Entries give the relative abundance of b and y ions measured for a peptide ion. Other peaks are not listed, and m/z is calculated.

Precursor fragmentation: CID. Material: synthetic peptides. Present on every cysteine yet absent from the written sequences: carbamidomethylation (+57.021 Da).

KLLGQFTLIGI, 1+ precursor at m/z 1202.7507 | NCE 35
[355.27, 1] (b3)
[412.29, 1] (b4)
[516.34, 1] (y5)
[540.35, 3] (b5)
[663.41, 1] (y6)
[687.42, 6] (b6)
[788.47, 7] (b7)
[791.47, 1] (y7)
[848.49, 1] (y8)
[901.55, 31] (b8)
[961.57, 1] (y9)
[1014.63, 100] (b9)
[1071.66, 16] (b10)
[1074.66, 1] (y10)

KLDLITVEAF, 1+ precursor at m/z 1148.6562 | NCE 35
[357.21, 2] (b3)
[366.17, 1] (y3)
[465.23, 1] (y4)
[470.30, 3] (b4)
[566.28, 1] (y5)
[583.38, 25] (b5)
[679.37, 1] (y6)
[684.43, 11] (b6)
[783.50, 67] (b7)
[792.45, 2] (y7)
[907.48, 1] (y8)
[912.54, 59] (b8)
[983.58, 100] (b9)
[1020.56, 1] (y9)

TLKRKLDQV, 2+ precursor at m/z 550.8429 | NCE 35
[215.14, 3] (b2)
[246.14, 12] (y2)
[250.17, 1] (b4^2)
[301.68, 4] (y5^2)
[314.22, 1] (b5^2)
[343.23, 1] (b3)
[370.76, 6] (b6^2)
[428.27, 21] (b7^2)
[443.78, 34] (y7^2)
[492.30, 100] (b8^2)
[499.34, 5] (b4)
[500.32, 13] (y8^2)
[602.35, 7] (y5)
[627.43, 8] (b5)
[740.51, 15] (b6)
[758.45, 13] (y6)
[855.54, 70] (b7)
[886.55, 19] (y7)
[983.60, 2] (b8)
[999.63, 1] (y8)

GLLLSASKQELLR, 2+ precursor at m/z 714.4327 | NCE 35
[284.20, 22] (b3)
[288.20, 4] (y2)
[385.74, 1] (b8^2)
[393.75, 1] (y6^2)
[397.28, 5] (b4)
[401.29, 11] (y3)
[437.26, 3] (y7^2)
[449.77, 1] (b9^2)
[472.78, 4] (y8^2)
[484.31, 6] (b5)
[514.29, 1] (b10^2)
[516.30, 29] (y9^2)
[530.33, 13] (y4)
[555.35, 5] (b6)
[570.83, 1] (b11^2)
[572.84, 47] (y10^2)
[627.38, 1] (b12^2)
[629.38, 46] (y11^2)
[642.38, 4] (b7)
[658.39, 44] (y5)
[685.92, 5] (y12^2)
[770.48, 3] (b8)
[786.48, 27] (y6)
[873.52, 63] (y7)
[898.54, 6] (b9)
[944.55, 52] (y8)
[1027.58, 8] (b10)
[1031.58, 100] (y9)
[1140.66, 4] (b11)
[1144.67, 25] (y10)
[1253.75, 6] (b12)
[1257.75, 3] (y11)
[1370.84, 1] (y12)

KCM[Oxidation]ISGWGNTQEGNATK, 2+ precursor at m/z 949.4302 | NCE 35
[289.13, 1] (b2)
[319.20, 4] (y3)
[433.24, 3] (y4)
[436.17, 2] (b3)
[490.26, 26] (y5)
[510.24, 1] (y10^2)
[549.25, 9] (b4)
[576.25, 1] (b10^2)
[603.28, 1] (y11^2)
[619.30, 13] (y6)
[636.28, 7] (b5)
[640.28, 1] (b11^2)
[675.31, 1] (y13^2)
[693.31, 8] (b6)
[704.80, 3] (b12^2)
[731.85, 3] (y14^2)
[733.31, 3] (b13^2)
[747.36, 10] (y7)
[790.34, 2] (b14^2)
[805.37, 3] (y15^2)
[825.85, 10] (b15^2)
[848.41, 26] (y8)
[876.38, 22] (b16^2)
[879.39, 31] (b7)
[885.38, 100] (y16^2)
[936.41, 6] (b8)
[962.45, 12] (y9)
[1019.48, 74] (y10)
[1050.45, 12] (b9)
[1151.50, 6] (b10)
[1205.55, 23] (y11)
[1262.58, 55] (y12)
[1279.56, 8] (b11)
[1349.61, 69] (y13)
[1408.60, 24] (b12)
[1462.69, 24] (y14)
[1465.62, 3] (b13)
[1579.66, 7] (b14)
[1609.73, 13] (y15)
[1650.70, 11] (b15)
[1751.75, 4] (b16)
[1769.76, 7] (y16)